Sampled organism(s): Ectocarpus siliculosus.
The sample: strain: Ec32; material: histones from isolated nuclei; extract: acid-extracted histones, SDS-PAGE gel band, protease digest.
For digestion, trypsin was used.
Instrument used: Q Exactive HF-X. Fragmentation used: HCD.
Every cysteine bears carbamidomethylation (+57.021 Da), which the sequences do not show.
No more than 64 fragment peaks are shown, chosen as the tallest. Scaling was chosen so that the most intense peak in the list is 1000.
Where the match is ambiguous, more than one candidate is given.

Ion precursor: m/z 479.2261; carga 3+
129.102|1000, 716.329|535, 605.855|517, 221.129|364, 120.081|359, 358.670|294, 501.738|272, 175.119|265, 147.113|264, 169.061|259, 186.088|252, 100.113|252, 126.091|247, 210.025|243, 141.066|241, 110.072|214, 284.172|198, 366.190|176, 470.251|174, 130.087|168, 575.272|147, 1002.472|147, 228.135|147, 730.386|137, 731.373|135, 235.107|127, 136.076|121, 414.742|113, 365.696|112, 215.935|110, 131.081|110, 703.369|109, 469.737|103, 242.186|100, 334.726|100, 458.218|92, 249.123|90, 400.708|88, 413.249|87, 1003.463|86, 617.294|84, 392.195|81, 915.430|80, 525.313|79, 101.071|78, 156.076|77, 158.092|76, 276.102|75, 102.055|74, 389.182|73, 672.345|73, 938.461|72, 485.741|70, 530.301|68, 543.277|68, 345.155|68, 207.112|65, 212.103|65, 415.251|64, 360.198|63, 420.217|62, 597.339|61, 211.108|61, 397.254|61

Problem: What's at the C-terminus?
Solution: The residue is lysine (K).

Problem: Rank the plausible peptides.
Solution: ANTFSDQM[Oxidation]QLHK
Chance of being right: 0.99

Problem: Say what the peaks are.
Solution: 101.071: immonium Q, 110.072: immonium H, 120.081: immonium F, 129.102: y1-H2O, 130.087: y1-NH3, 147.113: y1, 158.092: a2, 169.061: b2-NH3, 186.088: b2, 284.172: y2, 392.195: y6-NH3++, 397.254: y3, 400.708: y6++, 458.218: y7++, 469.737: y8-CH4SO++, 501.738: y8++, 525.313: y4, 575.272: y9++, 617.294: y10-NH3++, 672.345: y5, 915.430: y7, 1002.472: y8

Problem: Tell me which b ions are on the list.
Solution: b2.

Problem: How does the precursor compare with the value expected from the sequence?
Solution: Calculation gives m/z 479.2260, hence an error of +0.2 ppm.

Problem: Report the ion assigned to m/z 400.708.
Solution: m/z: 400.708 | Ion: y6++ | Description: the last 6 residues (QMQLHK), charge 2+